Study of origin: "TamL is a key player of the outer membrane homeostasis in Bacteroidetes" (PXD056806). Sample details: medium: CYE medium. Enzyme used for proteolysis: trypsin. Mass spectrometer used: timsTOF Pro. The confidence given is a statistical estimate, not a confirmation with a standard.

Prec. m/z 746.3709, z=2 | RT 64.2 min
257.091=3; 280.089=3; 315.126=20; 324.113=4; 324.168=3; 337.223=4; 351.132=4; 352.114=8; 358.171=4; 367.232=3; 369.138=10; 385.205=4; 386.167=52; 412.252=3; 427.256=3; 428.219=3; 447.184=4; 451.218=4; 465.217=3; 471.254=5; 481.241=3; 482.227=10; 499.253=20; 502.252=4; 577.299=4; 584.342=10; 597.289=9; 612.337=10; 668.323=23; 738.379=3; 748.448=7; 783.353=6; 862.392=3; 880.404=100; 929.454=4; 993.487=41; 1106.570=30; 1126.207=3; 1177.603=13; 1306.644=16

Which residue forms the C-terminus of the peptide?
Residue: lysine (K).

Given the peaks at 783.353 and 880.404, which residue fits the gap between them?
Gap of 97.051 observed, consistent with residue mass 97.053 for proline (P).

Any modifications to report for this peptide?
None.

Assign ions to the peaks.
315.126	b3
358.171	a4
369.138	b4-NH3
385.205	int. AEAI
386.167	b4
427.256	int. EAII
471.254	a5
481.241	b5-H2O
482.227	b5-NH3
499.253	b5
584.342	a6
597.289	y5
612.337	b6
668.323	y6
783.353	y7
862.392	y8-H2O
880.404	y8
993.487	y9
1106.570	y10
1177.603	y11
1306.644	y12

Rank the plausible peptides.
  NAEAIIPDAFDSTK (0.99)

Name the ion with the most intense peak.
Peak at m/z 880.404, assigned y8: the last 8 residues (PDAFDSTK), charge 1+.

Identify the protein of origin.
Catalase-peroxidase (katG, A5FD11), residues 375 to 388.

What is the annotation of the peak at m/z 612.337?
Ion b6 is the peak at m/z 612.337: the first 6 residues (NAEAII), charge 1+.

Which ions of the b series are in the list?
b3, b4, b5 and b6.